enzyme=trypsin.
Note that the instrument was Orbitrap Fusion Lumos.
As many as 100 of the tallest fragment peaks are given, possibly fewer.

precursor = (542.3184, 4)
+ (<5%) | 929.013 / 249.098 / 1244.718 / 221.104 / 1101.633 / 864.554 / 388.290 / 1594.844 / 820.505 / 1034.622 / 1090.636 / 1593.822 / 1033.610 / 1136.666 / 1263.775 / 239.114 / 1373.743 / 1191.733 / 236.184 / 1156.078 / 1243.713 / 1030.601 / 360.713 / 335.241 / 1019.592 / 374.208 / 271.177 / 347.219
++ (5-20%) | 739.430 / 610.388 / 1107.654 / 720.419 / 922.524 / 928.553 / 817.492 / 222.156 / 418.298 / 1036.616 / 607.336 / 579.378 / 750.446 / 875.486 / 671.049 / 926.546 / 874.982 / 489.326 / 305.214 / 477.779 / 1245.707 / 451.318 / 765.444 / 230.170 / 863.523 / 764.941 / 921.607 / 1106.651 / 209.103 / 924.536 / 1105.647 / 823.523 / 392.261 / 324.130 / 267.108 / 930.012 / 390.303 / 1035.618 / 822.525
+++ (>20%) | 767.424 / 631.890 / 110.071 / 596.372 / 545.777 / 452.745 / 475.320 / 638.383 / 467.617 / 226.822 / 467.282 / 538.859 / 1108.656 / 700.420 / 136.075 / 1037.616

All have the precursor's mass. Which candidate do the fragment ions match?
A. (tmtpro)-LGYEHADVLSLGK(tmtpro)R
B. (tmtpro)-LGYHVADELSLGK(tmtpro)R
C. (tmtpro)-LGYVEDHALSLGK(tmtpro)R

A; (tmtpro)-LGYEHADVLSLGK(tmtpro)R. b and y ions with a match: 16 for A, 8 for B and 8 for C.

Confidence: confident, 99%
Peak labels: imm. H 110.071, imm. Y 136.075, int(HA) 209.103, int(EH-CO) 239.114, int(EH-H2O) 249.098, int(EH) 267.108, tag ion 305.214, int(HAD) 324.130, a1 390.303, b1 418.298, b5²⁺ 452.745, y10³⁺ 467.282, y10³⁺ isotope 467.617, b2 475.320, y6²⁺ 489.326, y7²⁺ 538.859, b7²⁺ 545.777, y8²⁺ 596.372, a3 610.388, y9²⁺ 631.890, b3 638.383, y10²⁺ 700.420, a4 739.430, y11²⁺ 764.941, y11²⁺ isotope 765.444, b4 767.424, y5 864.554, y13²⁺ 874.982, y13²⁺ isotope 875.486, y8 1191.733